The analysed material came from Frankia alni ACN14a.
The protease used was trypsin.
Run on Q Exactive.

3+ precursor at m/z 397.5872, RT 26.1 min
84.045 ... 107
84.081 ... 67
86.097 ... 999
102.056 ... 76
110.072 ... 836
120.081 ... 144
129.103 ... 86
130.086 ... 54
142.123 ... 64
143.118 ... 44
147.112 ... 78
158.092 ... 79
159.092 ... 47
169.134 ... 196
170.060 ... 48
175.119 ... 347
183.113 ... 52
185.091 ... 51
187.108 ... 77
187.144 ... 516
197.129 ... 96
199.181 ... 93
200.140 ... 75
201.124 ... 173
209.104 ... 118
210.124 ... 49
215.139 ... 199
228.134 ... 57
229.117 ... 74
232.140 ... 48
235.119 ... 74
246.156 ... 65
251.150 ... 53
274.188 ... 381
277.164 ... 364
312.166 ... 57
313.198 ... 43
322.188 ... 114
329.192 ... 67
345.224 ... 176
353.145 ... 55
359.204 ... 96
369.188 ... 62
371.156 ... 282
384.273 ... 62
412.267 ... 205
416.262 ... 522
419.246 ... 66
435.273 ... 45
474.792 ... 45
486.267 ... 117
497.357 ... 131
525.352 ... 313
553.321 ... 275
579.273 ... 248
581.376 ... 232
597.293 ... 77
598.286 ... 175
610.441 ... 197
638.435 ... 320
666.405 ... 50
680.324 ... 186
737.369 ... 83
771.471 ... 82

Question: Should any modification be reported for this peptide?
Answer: Modifications to report: none.

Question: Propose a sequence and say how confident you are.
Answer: RGVVLLHAGIR
Estimated confidence: 99%
Close rivals: none

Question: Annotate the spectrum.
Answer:
86.10  imm L/I
110.07  imm H
158.09  y1-NH3
175.12  y1
209.10  internal-HA
251.15  internal-LH
277.16  y5++
313.20  b3
322.19  internal-LHA
345.22  y3
384.27  a4
412.27  b4
416.26  y4
435.27  internal-LLHA
497.36  a5
525.35  b5
553.32  y5
610.44  a6
638.44  b6
666.41  y6

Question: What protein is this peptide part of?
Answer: N-acetyltransferase domain-containing protein (FRAAL4900, Q0RG48), residues 883 to 893.

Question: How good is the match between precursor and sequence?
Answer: Error -0.8 ppm vs. calculated m/z 397.5875.